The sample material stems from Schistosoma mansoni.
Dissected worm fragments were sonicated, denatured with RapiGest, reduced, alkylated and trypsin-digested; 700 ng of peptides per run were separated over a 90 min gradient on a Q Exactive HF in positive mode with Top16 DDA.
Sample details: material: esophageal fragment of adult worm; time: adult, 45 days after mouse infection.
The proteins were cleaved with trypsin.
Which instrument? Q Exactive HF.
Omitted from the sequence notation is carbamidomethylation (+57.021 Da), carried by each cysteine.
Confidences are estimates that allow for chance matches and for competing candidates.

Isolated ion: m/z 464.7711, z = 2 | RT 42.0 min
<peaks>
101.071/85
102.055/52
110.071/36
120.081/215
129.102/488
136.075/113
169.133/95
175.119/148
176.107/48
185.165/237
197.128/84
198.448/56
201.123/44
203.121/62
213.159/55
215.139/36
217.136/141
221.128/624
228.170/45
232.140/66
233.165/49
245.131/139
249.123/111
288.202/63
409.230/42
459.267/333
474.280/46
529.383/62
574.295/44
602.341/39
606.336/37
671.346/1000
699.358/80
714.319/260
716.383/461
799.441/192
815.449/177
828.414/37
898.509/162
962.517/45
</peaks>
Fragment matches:
- y1, 175.119
- y2, 288.202
- y3, 474.280
- y4, 602.341
- y5, 716.383
- y6, 815.449
- b2, 213.159
- y5-NH3, 699.358
- a2, 185.165
- imm. Q, 101.071
Call: IVNQWIR [99%]
Mods: none | Bonds covered: 6 of 6 | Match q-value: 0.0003 | Precursor neutral mass: 927.528 Da